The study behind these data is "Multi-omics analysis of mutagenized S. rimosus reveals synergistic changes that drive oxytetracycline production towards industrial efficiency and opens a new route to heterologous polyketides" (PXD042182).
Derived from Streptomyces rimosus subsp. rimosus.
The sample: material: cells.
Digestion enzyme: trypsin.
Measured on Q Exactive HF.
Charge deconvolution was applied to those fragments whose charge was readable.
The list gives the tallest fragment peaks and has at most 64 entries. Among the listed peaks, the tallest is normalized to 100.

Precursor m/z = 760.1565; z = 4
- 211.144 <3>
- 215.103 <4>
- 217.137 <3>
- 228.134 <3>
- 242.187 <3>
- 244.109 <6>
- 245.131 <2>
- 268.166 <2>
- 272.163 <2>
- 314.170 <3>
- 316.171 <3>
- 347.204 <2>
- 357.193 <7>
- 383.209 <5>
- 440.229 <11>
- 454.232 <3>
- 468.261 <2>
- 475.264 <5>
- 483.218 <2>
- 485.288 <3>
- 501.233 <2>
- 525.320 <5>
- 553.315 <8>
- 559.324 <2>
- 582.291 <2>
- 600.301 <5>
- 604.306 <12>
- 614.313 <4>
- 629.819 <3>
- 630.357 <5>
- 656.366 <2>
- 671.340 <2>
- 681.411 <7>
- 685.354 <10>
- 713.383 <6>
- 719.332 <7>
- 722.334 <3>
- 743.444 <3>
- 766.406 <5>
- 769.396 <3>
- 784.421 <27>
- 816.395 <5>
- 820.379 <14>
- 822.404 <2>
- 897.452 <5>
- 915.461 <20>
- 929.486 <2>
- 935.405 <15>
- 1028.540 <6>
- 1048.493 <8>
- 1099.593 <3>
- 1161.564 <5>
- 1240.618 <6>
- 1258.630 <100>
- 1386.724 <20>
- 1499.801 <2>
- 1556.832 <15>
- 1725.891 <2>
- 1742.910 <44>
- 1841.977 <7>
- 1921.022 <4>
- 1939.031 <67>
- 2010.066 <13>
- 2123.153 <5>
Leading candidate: VDVQSALAMLAPVWGLKPLLDTDEQTAR
Estimated confidence: 99%
Other candidates: nothing close
Modified residues: none
Chemical formula: C135H221N35O42S
Error: +0.5 ppm
Intensity explained: 91%
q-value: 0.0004
From protein: citrate synthase (unknown stereospecificity) (citA3, A0ABY3Z0Q5)
Protein's organism: Streptomyces rimosus
Order taken from the database: V1-D2, Q4-A6, P18-L19, T26-R28
Explained peaks: internal-PL 211.14, b2+ 215.10, internal-ML-CO 217.14, internal-VQ 228.13, internal-LK 242.19, internal-WG 244.11, internal-ML 245.13, internal-APV 268.17, internal-SAL 272.16, b3+ 314.17, internal-LAM 316.17, y3+ 347.20, internal-WGL 357.19, internal-PVW 383.21, internal-PVWG 440.23, y4+ 475.26, internal-WGLK 485.29, internal-PVWGL 553.32, b6-H2O+ 582.29, b6+ 600.30, y5+ 604.31, y11++ 629.82, internal-PVWGLK 681.41, y12-NH3++ 685.35, b7+ 713.38, y6+ 719.33, b8-H2O+ 766.41, b8+ 784.42, y7+ 820.38, b9-H2O+ 897.45, b9+ 915.46, y8+ 935.41, b10+ 1028.54, y9+ 1048.49, b11+ 1099.59, y11-H2O+ 1240.62, y11+ 1258.63, y12+ 1386.72, y13+ 1499.80, y14+ 1556.83, y15-NH3+ 1725.89, y15+ 1742.91, y16+ 1841.98, y17-H2O+ 1921.02, y17+ 1939.03, y18+ 2010.07, y19+ 2123.15